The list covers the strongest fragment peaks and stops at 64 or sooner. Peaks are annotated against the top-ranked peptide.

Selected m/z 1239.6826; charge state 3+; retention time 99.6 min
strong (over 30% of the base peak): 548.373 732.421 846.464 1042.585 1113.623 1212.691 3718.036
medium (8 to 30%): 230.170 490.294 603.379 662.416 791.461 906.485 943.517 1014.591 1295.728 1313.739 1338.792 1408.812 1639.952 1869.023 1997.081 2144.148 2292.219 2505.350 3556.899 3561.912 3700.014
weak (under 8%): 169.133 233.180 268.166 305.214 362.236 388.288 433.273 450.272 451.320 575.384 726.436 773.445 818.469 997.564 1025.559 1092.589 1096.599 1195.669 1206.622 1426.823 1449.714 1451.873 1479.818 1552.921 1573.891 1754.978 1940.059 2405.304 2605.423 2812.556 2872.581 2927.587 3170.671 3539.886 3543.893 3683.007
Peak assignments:
y1 +K[TMTpro] 451.320
y2 +P 548.373
y3 +N 662.416
y4 +E 791.461
y5 +D 906.485
y6 +K[TMTpro] 1338.792
y7 +L 1451.873
y7++ 726.436
y8 +T 1552.921
y9 +S 1639.952
y10 +D 1754.978
y11 +N 1869.023
y12 +A 1940.059
y13 +G 1997.081
y14 +F 2144.148
y17 +TIF 2505.350
b1 +[TMTpro]-G 362.236
b2 +A 433.273
b3 +G 490.294
b4 +L 603.379
b5 +E 732.421
b6 +N 846.464
b7 +P 943.517
b8 +V 1042.585
b9 +A 1113.623
b10 +V 1212.691
b11 +T 1313.739
b12 +I 1426.823
b13 +F 1573.891
y4-H2O 773.445
b8-NH3 1025.559
b9-NH3 1096.599
b10-NH3 1195.669
b11-H2O 1295.728
b12-H2O 1408.812
a4 575.384
a6 818.469
a8 1014.591
internal PVA 268.166
tag ion 305.214
Suggested sequence: [TMTpro]-GAGLENPVAVTIFFGANDSTLK[TMTpro]DENPK[TMTpro]
Reliability: almost certain, 99%
Modified residues: a TMTpro tag on the N-terminus, a TMTpro tag on K22 and a TMTpro tag on K27; Intensity explained: 75%; Backbone bonds with an ion: 26 of 26; Species: Rattus norvegicus; Neutral mass: 3716.026 Da; Order taken from the database: none

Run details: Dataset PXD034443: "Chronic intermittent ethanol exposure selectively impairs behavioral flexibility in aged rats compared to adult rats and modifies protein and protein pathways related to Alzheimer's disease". The sample comes from Rattus norvegicus. Recorded for this sample: material: hippocampus; time: young adult (8 weeks old at start); tmt mix: ethanol gavage and water gavage rats; fraction: 9. Protease used: trypsin. Mass spectrometer: Q Exactive HF.